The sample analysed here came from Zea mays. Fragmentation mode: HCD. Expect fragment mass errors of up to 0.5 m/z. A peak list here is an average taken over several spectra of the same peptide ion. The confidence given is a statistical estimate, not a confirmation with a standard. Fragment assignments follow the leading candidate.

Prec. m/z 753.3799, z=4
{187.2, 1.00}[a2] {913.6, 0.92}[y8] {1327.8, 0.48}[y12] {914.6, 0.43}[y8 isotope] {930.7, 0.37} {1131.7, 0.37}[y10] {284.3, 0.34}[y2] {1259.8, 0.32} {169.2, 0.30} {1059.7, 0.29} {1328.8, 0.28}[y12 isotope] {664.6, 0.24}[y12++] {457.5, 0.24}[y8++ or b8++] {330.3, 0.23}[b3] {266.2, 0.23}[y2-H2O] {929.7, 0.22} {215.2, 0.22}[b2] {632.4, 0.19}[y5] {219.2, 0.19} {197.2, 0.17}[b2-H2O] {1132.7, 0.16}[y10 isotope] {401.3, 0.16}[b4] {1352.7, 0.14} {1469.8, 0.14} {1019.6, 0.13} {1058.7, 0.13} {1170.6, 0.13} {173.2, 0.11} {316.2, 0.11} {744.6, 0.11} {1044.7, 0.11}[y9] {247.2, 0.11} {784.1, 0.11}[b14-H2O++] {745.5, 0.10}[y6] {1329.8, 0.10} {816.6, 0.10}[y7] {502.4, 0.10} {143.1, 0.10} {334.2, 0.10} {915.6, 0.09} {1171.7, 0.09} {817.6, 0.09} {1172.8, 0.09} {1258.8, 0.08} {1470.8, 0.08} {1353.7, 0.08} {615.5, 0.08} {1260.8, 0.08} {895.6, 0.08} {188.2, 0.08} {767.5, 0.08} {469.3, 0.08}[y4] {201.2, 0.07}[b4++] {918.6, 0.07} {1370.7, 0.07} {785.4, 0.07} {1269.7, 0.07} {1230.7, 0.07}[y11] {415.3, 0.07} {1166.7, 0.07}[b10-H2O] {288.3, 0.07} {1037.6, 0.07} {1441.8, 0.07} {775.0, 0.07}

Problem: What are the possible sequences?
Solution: TLDAFTTYRDEAVTVPVSMPAIYQGHK [99%]

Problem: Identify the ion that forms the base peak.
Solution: The signal at m/z 187.2 is annotated a2: the first 2 residues (TL), charge 1+, minus CO.